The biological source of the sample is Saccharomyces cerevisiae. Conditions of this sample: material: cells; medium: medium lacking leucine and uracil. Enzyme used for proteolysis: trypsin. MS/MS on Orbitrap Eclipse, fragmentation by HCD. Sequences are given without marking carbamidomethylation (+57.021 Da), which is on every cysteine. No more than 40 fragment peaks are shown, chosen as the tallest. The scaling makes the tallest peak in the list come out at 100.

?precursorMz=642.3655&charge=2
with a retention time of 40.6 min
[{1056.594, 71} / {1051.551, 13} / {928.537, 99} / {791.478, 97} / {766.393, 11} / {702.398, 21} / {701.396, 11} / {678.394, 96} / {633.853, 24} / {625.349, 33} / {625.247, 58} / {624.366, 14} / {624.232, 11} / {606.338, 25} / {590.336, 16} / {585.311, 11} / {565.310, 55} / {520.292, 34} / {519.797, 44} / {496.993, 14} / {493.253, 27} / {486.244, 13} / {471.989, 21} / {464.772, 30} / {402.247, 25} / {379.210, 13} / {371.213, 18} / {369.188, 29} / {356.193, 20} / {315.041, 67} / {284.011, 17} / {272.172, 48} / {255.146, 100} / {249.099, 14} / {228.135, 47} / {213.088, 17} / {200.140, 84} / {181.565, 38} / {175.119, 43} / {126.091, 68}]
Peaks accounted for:
| m/z | ion |
|---|---|
| 175.119 | y1 |
| 402.247 | y3 |
| 565.310 | y4 |
| 678.394 | y5 |
| 791.478 | y6 |
| 928.537 | y7 |
| 464.772 | y7^2+ |
| 1056.594 | y8 |
| 228.135 | b2 |
| 356.193 | b3 |
| 493.253 | b4 |
| 606.338 | b5 |
| 520.292 | y8-17^2+ |
| 702.398 | b6-17 |
| 200.140 | a2 |
| 633.853 | precursor-17^2+ |
| 379.210 | int IQH |
| 126.091 | immonium K(ac)-17 |
Call: NIQHLLYGK(ac)R [99%]
Modifications: acetylation on K9
Calculated mass: 1282.7146 Da
Error: +1.4 ppm
Intensity explained: 59%
Bonds covered: 7 of 9
Source protein: Proteasome subunit beta type-6 (PRE7, P23724)
Location: 111-120
Organism: Saccharomyces cerevisiae
Stretches of unproven order: N1-I2, G8-K9